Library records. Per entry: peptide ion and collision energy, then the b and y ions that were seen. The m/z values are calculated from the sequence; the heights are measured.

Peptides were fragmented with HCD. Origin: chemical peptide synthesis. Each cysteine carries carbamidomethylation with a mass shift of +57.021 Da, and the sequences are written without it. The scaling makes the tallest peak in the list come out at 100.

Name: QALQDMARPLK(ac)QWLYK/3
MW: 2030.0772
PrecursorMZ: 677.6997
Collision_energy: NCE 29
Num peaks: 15
147.113 17 y1
200.103 18 b2
310.176 26 y2
313.187 22 b3
559.324 3 y8++
609.340 4 y4
637.374 11 y9++
672.893 25 y10++
737.398 4 y5
738.413 45 y11++
795.927 100 y12++
859.956 63 y13++
916.498 49 y14++
952.017 16 y15++
1117.641 4 y8

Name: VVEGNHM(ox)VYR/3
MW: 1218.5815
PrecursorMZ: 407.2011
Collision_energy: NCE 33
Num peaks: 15
175.119 80 y1
199.144 45 b2
338.182 68 y2
361.176 55 y5++
418.198 14 y6++
437.251 100 y3
446.708 39 y7++
511.230 39 y8++
560.764 20 y9++
584.286 43 y4
721.345 18 y5
783.345 5 b7
835.388 5 y6
892.409 14 y7
1021.452 5 y8

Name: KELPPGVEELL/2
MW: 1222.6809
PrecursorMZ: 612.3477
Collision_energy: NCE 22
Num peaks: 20
132.102 16 y1
245.186 24 y2
258.145 2 b2
371.229 89 b3
374.229 4 y3
425.737 4 b8++
468.282 10 b4
490.258 45 b9++
503.271 14 y4
546.800 82 b10++
565.334 3 b5
622.356 3 b6
659.361 2 y6
721.424 37 b7
756.414 12 y7
850.467 14 b8
853.467 100 y8
966.551 3 y9
979.509 75 b9
1092.594 31 b10

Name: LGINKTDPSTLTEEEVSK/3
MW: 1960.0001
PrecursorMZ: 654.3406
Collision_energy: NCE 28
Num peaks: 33
147.113 3 y1
171.113 10 b2
234.145 11 y2
284.197 2 b3
333.213 7 y3
371.708 4 b7++
398.240 3 b4
411.198 10 y7++
420.235 2 b8++
462.256 7 y4
463.751 8 b9++
467.740 3 y8++
514.275 9 b10++
526.335 2 b5
570.817 4 b11++
591.298 15 y5
610.306 9 y11++
621.340 6 b12++
720.341 39 y6
742.409 29 b7
782.391 2 y14++
821.389 100 y7
839.413 13 y15++
895.955 6 y16++
924.465 21 y17++
926.494 11 b9
934.473 30 y8
1027.542 24 b10
1035.520 14 y9
1122.552 2 y10
1140.626 2 b11
1219.605 4 y11
1435.680 2 y13

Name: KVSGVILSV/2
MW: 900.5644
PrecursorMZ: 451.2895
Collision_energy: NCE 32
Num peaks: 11
118.086 42 y1
205.118 100 y2
228.171 2 b2
315.203 6 b3
318.202 4 y3
372.224 3 b4
392.750 2 b8++
471.293 44 b5
584.377 88 b6
697.461 34 b7
784.493 9 b8

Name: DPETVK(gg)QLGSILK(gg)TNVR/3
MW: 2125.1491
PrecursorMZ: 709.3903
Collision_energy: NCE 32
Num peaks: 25
175.119 31 y1
213.087 32 b2
274.187 8 y2
342.130 27 b3
366.212 6 y5++
388.230 12 y3
422.754 24 y6++
443.177 20 b4
479.296 8 y7++
489.278 72 y4
542.246 7 b5
551.322 6 y9++
585.293 5 b10++
731.416 96 y5
792.963 26 y12++
842.497 11 y13++
844.500 100 y6
893.021 16 y14++
912.442 10 b7
957.584 24 y7
1044.616 29 y8
1101.637 73 y9
1169.580 6 b10
1214.722 29 y10
1342.780 14 y11

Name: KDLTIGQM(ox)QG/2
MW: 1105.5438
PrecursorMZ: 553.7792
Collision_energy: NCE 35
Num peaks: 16
204.098 57 y2
244.129 86 b2
314.687 11 b6++
351.133 100 y3
357.213 100 b3
378.716 14 b7++
452.234 36 b8++
458.261 46 b4
479.192 7 y4
516.263 4 b9++
536.213 21 y5
571.345 96 b5
628.366 25 b6
649.297 14 y6
756.425 75 b7
903.460 14 b8

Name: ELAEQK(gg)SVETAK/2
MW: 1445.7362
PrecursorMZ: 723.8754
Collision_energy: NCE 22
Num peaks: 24
147.113 12 y1
218.150 10 y2
243.134 19 b2
314.171 12 b3
319.198 27 y3
443.214 11 b4
448.240 23 y4
502.772 14 y8++
547.309 12 y5
567.293 22 y9++
571.272 9 b5
602.812 100 y10++
634.341 44 y6
659.354 13 y11++
813.410 14 b6
876.479 42 y7
900.442 4 b7
999.511 10 b8
1004.537 34 y8
1128.553 13 b9
1133.580 31 y9
1204.617 25 y10
1229.601 6 b10
1300.638 7 b11

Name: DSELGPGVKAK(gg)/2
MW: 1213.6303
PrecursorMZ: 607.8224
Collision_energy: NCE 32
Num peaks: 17
203.066 14 b2
261.156 9 y1
332.109 41 b3
332.193 9 y2
357.219 19 y6++
385.730 4 y7++
445.193 5 b4
460.288 28 y3
502.214 5 b5
559.356 8 y4
616.378 9 y5
713.430 84 y6
755.357 1 b8
770.452 100 y7
883.536 21 y8
954.489 3 b10
1012.579 3 y9

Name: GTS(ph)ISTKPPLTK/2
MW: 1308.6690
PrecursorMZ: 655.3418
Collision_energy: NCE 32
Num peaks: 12
147.113 39 y1
159.076 4 b2
248.160 20 y2
326.075 8 b3
436.266 17 y8++
458.297 10 y4
492.808 13 y9++
555.350 100 y5
683.445 13 y6
784.493 18 y7
871.525 81 y8
984.609 29 y9